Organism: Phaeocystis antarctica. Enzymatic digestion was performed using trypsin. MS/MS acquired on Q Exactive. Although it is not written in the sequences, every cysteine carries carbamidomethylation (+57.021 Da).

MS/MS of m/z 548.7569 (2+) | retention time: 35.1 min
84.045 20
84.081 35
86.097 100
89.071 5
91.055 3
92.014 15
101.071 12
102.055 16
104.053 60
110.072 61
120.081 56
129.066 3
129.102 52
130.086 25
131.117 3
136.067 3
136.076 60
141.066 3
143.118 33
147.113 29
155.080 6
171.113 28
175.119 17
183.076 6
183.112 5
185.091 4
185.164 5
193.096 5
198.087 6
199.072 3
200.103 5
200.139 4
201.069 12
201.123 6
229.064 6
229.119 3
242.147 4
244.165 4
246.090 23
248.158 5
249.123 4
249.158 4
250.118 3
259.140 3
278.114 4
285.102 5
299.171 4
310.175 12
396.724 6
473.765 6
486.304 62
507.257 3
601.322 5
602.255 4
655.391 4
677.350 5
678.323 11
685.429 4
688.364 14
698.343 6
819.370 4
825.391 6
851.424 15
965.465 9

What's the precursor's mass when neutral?
1095.499 Da, from (m/z − 1.00728) × 2.

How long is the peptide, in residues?
Peptide length = 9 residues.

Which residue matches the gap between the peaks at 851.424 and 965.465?
The distance between the peaks is 114.041, which fits the residue mass of asparagine (N), 114.043.

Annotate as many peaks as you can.
- 86.097: imm L/I
- 486.304: y4
- 104.053: imm M
- 136.076: imm Y
- 246.090: b2
- 175.119: y1
- 851.424: y7
- 688.364: y6
- 965.465: y8
- 229.064: b2-NH3
- 259.140: y2-NH3

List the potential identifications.
MNYSDPITR (0.99)

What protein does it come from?
PCI domain-containing protein (PANT1444_LOCUS16650, A0A7S0HRL9), residues 105 to 113.

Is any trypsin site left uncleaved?
Missed sites: 0.

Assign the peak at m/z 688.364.
At m/z 688.364 the ion is y6, which denotes the last 6 residues (SDPITR), charge 1+.

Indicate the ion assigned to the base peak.
m/z 86.097 = imm L/I; the immonium ion of leucine or isoleucine.